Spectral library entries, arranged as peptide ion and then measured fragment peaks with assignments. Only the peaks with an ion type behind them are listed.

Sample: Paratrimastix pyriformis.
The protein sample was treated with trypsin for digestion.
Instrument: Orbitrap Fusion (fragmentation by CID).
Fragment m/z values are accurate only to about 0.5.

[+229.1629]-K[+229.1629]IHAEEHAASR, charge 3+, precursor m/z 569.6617
(563.69, 100%) [precursor-H2O+++]
(519.37, 68%) [b5++]
(419.30, 68%) [b3++]
(583.92, 46%) [b6++]
(454.83, 41%) [b4++]
(652.45, 39%) [b7++]
(541.29, 38%) [y5]
(435.42, 36%) [b7+++ or y8++]
(687.86, 30%) [b8++]
(757.88, 29%) [b10-H2O++]
(870.31, 29%) [y8]
(350.89, 27%) [b2++]
(482.62, 26%) [b9+++]
(670.32, 26%) [y6]
(723.51, 25%) [b9++]
(799.32, 19%) [y7]
(551.75, 17%) [y10-H2O++]
(1007.48, 16%) [y9]
(560.87, 16%) [y10++]
(404.22, 16%) [y4]
(542.12, 15%) [y5 13C]
(700.35, 14%) [b2]
(587.41, 12%) [b1]
(871.16, 11%) [y8 13C]
(504.31, 10%) [y9++]
(1008.59, 9%) [y9 13C]
(1120.66, 9%) [y10]
(671.28, 8%) [y6 13C]
(800.42, 8%) [y7 13C]
ID confidence: 99%

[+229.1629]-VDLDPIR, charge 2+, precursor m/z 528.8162
(672.34, 100%) [b4]
(385.27, 98%) [y3]
(444.27, 10%) [b2]
(613.47, 8%) [y5]
(673.34, 7%) [b4 13C]
(386.21, 6%) [y3 13C]
(175.17, 4%) [y1]
(882.44, 4%) [b6]
(367.27, 3%) [y3-H2O]
(329.28, 1%) [b1]
ID confidence: 99%

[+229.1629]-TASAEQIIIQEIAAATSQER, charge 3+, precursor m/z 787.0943
(707.36, 100%) [b11++]
(835.04, 96%) [b14++]
(763.93, 69%) [b12++]
(870.58, 68%) [b15++]
(519.22, 60%) [y4]
(691.35, 54%) [y6]
(799.46, 53%) [b13++]
(955.57, 53%) [b17-H2O++]
(620.29, 51%) [y5]
(762.33, 46%) [y7]
(920.98, 39%) [b16++]
(432.17, 28%) [y3]
(578.92, 26%) [b9++]
(833.33, 26%) [y8]
(522.43, 24%) [b8++]
(1043.67, 19%) [b8]
(1156.68, 18%) [b9]
(946.51, 15%) [y9]
(912.27, 13%) [b16-H2O++]
(465.80, 10%) [b7++]
(964.36, 10%) [b17++]
(304.13, 9%) [y2]
(692.49, 8%) [y6 13C]
(817.40, 8%) [b6]
(621.19, 6%) [y5 13C]
(520.06, 5%) [y4 13C]
(1093.11, 4%) [b19++]
(1157.65, 4%) [b9 13C]
(689.31, 4%) [b5]
ID confidence: 99%

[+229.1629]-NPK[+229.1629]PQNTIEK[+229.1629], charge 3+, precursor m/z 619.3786
(757.21, 100%) [y9++]
(613.75, 91%) [precursor-H2O+++]
(610.78, 43%) [b7-H2O++]
(399.83, 31%) [b3++]
(376.32, 28%) [y1]
(344.32, 28%) [b1]
(569.34, 26%) [b6++]
(505.43, 26%) [y2]
(530.25, 18%) [y7++]
(1058.62, 18%) [y7]
(1059.82, 13%) [y7 13C]
(316.30, 11%) [a1]
(506.58, 8%) [y2 13C]
(377.38, 8%) [y1 13C]
(719.49, 7%) [y4]
ID confidence: 98%